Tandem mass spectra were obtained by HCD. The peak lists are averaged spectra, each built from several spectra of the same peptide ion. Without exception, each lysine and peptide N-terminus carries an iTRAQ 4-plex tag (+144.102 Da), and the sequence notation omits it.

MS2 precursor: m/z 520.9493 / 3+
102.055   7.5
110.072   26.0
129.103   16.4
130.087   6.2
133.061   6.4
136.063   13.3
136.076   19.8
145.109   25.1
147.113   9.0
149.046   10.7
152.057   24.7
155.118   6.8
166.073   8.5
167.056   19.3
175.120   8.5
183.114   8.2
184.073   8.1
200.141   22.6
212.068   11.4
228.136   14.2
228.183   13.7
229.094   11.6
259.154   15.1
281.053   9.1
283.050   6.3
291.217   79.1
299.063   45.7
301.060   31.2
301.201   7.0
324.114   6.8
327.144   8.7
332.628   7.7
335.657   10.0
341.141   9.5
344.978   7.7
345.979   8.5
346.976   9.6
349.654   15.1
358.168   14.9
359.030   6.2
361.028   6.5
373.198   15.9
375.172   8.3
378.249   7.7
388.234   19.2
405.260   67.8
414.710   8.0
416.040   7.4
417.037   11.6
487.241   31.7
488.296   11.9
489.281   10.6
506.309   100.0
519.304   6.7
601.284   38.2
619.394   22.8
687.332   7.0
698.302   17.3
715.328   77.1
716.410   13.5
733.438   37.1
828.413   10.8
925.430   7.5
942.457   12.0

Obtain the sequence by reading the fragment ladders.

The precursor at m/z 520.9493 with charge 3+ has a neutral mass of 1559.826 Da.

Series: y; read from: C-terminus; start: water plus a proton (19.018):
y1 291.217: +272.199 = K(+144.10)
y2 405.260: +114.043 = N
y3 506.309: +101.049 = T
y4 619.394: +113.085 = L/I
y5 733.438: +114.044 = N
Final y -> MH+: 827.40 = a stretch that the mass alone does not identify

The b series goes from the N-terminus, and its starting value is a proton (1.007):
b1 259.154: +258.147 = N with the terminal +144.10
b2 373.198: +114.044 = N
b3 487.241: +114.043 = N
b4 601.284: +114.043 = N
b5 715.328: +114.044 = N
b6 828.413: +113.085 = L/I
b7 942.457: +114.044 = N

The peptide assignment is NNNNNINITNK, for which the calculated mass is 1559.826 Da. Caveat: nothing in these steps tells L from I.

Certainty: very high
Peak identities:
* 506.309 = y3
* 291.217 = y1
* 715.328 = b5
* 405.260 = y2
* 601.284 = b4
* 733.438 = y5
* 487.241 = b3
* 145.109 = tag ion
* 619.394 = y4
* 200.141 = int NI-CO
* 388.234 = y2-NH3
* 698.302 = b5-NH3
* 373.198 = b2
* 259.154 = b1
* 228.136 = int NI
* 716.410 = y5-NH3
* 942.457 = b7
* 488.296 = y3-H2O
* 229.094 = int NN
* 828.413 = b6
* 489.281 = y3-NH3
* 925.430 = b7-NH3
* 687.332 = a5